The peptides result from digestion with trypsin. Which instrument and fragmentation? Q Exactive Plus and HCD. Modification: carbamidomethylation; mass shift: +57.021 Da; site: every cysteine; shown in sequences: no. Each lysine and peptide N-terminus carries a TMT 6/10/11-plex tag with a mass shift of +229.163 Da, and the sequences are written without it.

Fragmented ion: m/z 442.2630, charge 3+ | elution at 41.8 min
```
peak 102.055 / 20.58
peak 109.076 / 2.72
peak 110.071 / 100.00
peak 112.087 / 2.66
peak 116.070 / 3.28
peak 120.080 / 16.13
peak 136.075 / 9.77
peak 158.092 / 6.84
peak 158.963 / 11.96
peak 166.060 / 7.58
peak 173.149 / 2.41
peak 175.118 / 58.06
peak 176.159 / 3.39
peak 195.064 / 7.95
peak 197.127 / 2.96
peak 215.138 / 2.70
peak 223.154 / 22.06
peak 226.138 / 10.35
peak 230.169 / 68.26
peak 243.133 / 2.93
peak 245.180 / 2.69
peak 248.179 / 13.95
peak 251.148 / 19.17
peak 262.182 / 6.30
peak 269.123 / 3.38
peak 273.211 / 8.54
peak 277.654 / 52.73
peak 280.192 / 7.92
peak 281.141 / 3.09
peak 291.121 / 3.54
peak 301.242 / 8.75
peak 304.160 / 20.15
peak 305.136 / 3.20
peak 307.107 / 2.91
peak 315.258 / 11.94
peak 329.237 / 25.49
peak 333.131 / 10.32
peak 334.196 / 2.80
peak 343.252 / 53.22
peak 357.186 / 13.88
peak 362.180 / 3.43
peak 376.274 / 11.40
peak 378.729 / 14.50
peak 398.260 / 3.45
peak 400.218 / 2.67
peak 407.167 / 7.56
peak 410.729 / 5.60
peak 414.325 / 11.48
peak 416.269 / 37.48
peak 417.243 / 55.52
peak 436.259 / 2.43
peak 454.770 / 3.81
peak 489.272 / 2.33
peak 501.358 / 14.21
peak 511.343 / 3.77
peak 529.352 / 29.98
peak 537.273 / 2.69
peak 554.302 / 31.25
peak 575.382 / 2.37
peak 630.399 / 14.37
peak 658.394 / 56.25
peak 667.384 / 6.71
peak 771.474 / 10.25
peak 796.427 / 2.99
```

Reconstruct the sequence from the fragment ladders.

Precursor neutral mass is 1323.767 Da (m/z 442.2630, charge state 3+).

y ions in order from the C-terminus, measured from water plus a proton (19.018):
y1 175.118: +156.100 = R
y2 304.160: +129.042 = E
y3 417.243: +113.083 = L/I
y4 554.302: +137.059 = H
y5 667.384: +113.082 = L/I
y6 796.427: +129.043 = E
Last y ion to whole peptide (MH+): 528.35 = a gap that this step does not resolve

Stepping through the b ions from the N-terminus, beginning from a proton (1.007):
b1 329.237: +328.230 = V with the terminal +229.16
b2 416.269: +87.032 = S
b3 529.352: +113.083 = L/I
b4 658.394: +129.042 = E
b5 771.474: +113.080 = L/I

The spectrum is assigned to VSLELHIER, calculated mass 1323.771 Da. These steps cannot tell L from I.

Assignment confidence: high, 99%
Explained peaks: imm(E) (102.055); imm(H) (110.071); imm(R-NH3) (112.087); y1-NH3 (158.092); y1 (175.118); LE-CO internal (215.138); LH-CO internal (223.154); whole tag (230.169); LE internal (243.133); LH internal (251.148); y4++ (277.654); a1 (301.242); y2 (304.160); b1 (329.237); y5++ (334.196); b2-H2O (398.260); y3-NH3 (400.218); b2 (416.269); y3 (417.243); precursor-H2O+++ (436.259); b6++ (454.770); a3 (501.358); b3-H2O (511.343); b3 (529.352); y4-NH3 (537.273); y4 (554.302); a4 (630.399); b4 (658.394); y5 (667.384); b5 (771.474); y6 (796.427)